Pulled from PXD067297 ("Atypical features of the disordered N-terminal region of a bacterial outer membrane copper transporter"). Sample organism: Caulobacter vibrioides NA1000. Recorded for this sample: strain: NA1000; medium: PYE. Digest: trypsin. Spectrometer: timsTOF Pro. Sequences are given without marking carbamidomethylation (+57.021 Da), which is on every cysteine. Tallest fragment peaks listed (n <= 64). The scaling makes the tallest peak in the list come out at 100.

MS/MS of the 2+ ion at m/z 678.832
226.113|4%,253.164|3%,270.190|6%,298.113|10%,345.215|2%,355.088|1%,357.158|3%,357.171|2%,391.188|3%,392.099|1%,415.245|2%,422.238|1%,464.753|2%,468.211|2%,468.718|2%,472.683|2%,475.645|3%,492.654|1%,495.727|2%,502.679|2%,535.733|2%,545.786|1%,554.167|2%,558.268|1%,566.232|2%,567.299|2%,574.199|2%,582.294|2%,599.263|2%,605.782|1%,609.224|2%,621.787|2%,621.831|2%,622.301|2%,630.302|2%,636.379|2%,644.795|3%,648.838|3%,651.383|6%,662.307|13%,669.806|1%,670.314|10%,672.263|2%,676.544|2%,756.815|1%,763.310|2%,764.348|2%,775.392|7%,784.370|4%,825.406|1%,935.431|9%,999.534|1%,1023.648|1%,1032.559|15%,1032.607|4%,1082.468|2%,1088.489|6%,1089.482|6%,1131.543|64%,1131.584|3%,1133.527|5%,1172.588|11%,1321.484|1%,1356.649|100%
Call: PQPVCIAGQDSGK [leaning]
Observed mass: 1355.649 Da
Fragment matches:
b2+ 226.113
int. PVC 357.158
b4+ 422.238
y9++ 468.211
y12-NH3++ 621.787
y12++ 630.302
y7+ 662.307
prec-NH3++ 670.314
y8+ 775.392
y9+ 935.431
y11+ 1131.543
prec+ 1356.649